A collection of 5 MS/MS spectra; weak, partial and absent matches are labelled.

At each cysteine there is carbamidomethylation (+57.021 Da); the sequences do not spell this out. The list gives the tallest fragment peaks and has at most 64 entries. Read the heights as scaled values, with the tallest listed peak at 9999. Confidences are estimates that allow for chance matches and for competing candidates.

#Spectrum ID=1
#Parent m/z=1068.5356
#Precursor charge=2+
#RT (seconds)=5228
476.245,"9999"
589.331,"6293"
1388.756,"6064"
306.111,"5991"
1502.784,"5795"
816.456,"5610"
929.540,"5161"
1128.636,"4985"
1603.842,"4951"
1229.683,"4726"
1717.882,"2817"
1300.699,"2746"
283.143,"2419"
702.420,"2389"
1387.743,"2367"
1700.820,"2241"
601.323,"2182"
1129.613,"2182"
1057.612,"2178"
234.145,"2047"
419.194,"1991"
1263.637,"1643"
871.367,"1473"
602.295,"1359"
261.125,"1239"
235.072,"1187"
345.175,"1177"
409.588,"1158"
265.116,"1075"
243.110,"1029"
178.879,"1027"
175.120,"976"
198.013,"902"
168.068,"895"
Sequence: ASM(ox)LNTDSATAQLNLINQSK - very strong
Modifications: oxidation on M3
Backbone bonds with an ion: 15 of 19
Protein match: TLN (MEDL_3174, A0A8S3Q0V7)
Order not fixed by the main ion series: A1-M3, N17-Q18, S19-K20
Interpreted peaks: y2 at 234.145; y4 at 476.245; y5 at 589.331; y6 at 702.420; y7 at 816.456; y8 at 929.540; y9 at 1057.612; y10 at 1128.636; y11 at 1229.683; y12 at 1300.699; y13 at 1387.743; y14 at 1502.784; y15 at 1603.842; y16 at 1717.882; b3 at 306.111; b4 at 419.194; y3-NH3 at 345.175; y16-NH3 at 1700.820; internal SM(ox) at 235.072; internal NQ at 243.110; internal M(ox)L at 261.125

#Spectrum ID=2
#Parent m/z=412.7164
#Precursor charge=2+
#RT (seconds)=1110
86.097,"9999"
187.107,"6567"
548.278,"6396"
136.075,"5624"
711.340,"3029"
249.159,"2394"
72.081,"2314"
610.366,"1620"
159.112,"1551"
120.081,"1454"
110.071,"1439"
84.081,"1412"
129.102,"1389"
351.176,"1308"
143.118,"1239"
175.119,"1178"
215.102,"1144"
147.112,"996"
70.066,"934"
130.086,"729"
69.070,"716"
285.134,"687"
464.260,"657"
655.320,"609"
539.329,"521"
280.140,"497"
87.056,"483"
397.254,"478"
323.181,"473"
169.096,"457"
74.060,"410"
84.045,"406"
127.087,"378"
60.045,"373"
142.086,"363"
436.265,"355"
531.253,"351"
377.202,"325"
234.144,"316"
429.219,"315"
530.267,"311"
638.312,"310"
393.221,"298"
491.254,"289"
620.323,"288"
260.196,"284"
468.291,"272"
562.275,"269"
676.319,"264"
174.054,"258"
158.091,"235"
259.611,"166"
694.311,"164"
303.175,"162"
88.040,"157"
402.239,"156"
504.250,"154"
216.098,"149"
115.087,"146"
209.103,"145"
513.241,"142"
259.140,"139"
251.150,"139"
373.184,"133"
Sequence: IYGTNTR - moderate; alternatively SVSMVSSK - very weak
More than one peptide fits the precursor and some of the fragments.
Interpreted peaks for the first candidate: y1 at 175.119; y4 at 491.254; y5 at 548.278; y6 at 711.340; y1-NH3 at 158.091; y3-NH3 at 373.184; y5-H2O at 530.267; y6-NH3 at 694.311; b2-H2O at 259.140; b5-H2O at 531.253; a2 at 249.159; internal TN at 216.098; immonium T at 74.060; immonium L/I at 86.097; immonium N at 87.056; immonium Y at 136.075
Likely co-fragmented peptide: DVAAAHIK [z=2] - y1 at 147.112; b2 at 215.102; y2 at 260.196; y3 at 397.254; y4 at 468.291; y5 at 539.329; y6 at 610.366

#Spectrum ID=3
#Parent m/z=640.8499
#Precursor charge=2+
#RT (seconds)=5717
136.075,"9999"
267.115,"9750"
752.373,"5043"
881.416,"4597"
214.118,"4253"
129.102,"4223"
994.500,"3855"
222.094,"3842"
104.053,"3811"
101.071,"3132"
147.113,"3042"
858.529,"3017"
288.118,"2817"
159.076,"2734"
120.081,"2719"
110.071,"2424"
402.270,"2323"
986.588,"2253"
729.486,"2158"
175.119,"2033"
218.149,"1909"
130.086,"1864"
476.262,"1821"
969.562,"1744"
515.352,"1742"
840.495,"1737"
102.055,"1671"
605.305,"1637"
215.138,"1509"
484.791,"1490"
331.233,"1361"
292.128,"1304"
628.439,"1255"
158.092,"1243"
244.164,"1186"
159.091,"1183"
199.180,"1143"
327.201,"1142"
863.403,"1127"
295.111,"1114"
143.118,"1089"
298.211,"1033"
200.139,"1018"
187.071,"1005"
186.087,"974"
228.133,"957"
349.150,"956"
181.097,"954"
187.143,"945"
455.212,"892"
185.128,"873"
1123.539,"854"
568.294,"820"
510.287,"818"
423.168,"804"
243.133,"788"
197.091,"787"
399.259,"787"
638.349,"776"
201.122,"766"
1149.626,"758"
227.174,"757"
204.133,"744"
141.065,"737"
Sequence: MYQETLLALAK - very strong
Modifications: none
Backbone bonds with an ion: 9 of 10
Protein match: TLN (MEDL_3174, A0A8S3Q0V7)
Order not fixed by the main ion series: M1-Y2
Interpreted peaks: y1 at 147.113; y2 at 218.149; y3 at 331.233; y4 at 402.270; y5 at 515.352; y6 at 628.439; y7 at 729.486; y8 at 858.529; y9 at 986.588; b2 at 295.111; b3 at 423.168; y1-H2O at 129.102; y1-NH3 at 130.086; y2-H2O at 200.139; y2-NH3 at 201.122; y9-NH3 at 969.562; y9-H2O²⁺ at 484.791; a2 at 267.115; internal LLA at 298.211; internal TLLA at 399.259; immonium Q at 101.071; immonium E at 102.055; immonium M at 104.053; immonium Y at 136.075

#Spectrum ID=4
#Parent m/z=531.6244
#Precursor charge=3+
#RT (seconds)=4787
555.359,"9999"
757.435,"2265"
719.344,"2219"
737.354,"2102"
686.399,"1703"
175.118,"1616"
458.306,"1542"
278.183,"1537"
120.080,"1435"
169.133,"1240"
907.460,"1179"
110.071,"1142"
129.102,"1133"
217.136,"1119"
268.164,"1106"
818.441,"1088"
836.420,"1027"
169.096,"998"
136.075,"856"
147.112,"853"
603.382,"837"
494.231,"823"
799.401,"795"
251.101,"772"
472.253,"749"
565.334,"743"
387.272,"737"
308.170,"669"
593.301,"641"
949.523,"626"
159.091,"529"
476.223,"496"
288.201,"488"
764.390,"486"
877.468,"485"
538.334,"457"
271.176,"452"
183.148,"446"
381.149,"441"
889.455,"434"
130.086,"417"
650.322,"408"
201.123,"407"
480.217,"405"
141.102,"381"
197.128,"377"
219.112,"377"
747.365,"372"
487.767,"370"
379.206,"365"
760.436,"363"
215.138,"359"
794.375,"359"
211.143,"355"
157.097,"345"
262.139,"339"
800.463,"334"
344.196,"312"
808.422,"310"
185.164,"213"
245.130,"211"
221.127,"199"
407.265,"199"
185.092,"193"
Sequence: IGHADVGSVAMPAVLR - very strong
Modifications: none
Backbone bonds with an ion: 13 of 15
Protein match: TLN (MEDL_3174, A0A8S3Q0V7)
Order not fixed by the main ion series: I1-H3
Interpreted peaks: y1 at 175.118; y2 at 288.201; y3 at 387.272; y4 at 458.306; y5 at 555.359; y5²⁺ at 278.183; y6 at 686.399; y7 at 757.435; b3 at 308.170; b4 at 379.206; b5 at 494.231; b6 at 593.301; b7 at 650.322; b8 at 737.354; b9 at 836.420; b10 at 907.460; y2-NH3 at 271.176; y5-NH3 at 538.334; b5-H2O at 476.223; b8-H2O at 719.344; b10-H2O at 889.455; a9 at 808.422; internal VG-CO at 129.102; internal PA-CO at 141.102; internal VG at 157.097; internal PA at 169.096; internal PAV at 268.164; internal GHAD at 381.149; immonium H at 110.071

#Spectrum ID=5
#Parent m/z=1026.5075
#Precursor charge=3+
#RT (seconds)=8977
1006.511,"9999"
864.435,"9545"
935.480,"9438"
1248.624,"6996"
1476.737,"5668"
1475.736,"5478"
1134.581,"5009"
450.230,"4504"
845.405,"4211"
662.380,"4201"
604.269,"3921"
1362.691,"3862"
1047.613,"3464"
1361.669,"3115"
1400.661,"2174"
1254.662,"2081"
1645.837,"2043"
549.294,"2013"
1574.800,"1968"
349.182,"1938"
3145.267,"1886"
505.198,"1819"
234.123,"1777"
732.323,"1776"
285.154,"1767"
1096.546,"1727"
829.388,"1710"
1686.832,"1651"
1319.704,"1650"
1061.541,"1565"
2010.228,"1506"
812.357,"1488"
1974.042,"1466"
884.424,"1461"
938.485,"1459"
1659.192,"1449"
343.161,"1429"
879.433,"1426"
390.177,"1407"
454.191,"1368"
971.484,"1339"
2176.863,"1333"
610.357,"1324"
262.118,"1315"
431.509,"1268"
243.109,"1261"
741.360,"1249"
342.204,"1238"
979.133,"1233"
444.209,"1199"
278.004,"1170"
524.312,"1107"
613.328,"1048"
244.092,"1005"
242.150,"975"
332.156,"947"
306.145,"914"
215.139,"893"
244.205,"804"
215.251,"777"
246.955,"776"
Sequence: NFQDVQLEMNNVAVNLNQAASDIVTSSR - very strong
Modifications: none
Backbone bonds with an ion: 19 of 27
Protein match: TLN (MEDL_3174, A0A8S3Q0V7)
Order not fixed by the main ion series: N1-F2, E8-V12, S21-D22, S26-R28
Interpreted peaks: y3 at 349.182; y4 at 450.230; y5 at 549.294; y6 at 662.380; y8 at 864.435; y9 at 935.480; y10 at 1006.511; y11 at 1134.581; y12 at 1248.624; y13 at 1361.669; y14 at 1475.736; y15 at 1574.800; y16 at 1645.837; b2 at 262.118; b3 at 390.177; b4 at 505.198; b5 at 604.269; b6 at 732.323; b7 at 845.405; y3-NH3 at 332.156; a2 at 234.123; internal QL at 242.150; internal NQ at 243.109; internal QD at 244.092; internal NVA at 285.154; internal QDV at 343.161; y14 iso1 at 1476.737

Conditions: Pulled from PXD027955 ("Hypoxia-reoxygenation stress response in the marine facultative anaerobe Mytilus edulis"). Sampled organism(s): Mytilus edulis. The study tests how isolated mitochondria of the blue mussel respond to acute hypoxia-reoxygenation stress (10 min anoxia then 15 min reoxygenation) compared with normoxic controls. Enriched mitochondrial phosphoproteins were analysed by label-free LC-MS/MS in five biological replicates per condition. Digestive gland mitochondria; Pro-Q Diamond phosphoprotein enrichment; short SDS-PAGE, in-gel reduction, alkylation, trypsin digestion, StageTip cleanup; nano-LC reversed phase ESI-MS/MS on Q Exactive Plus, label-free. The sample was digested using trypsin.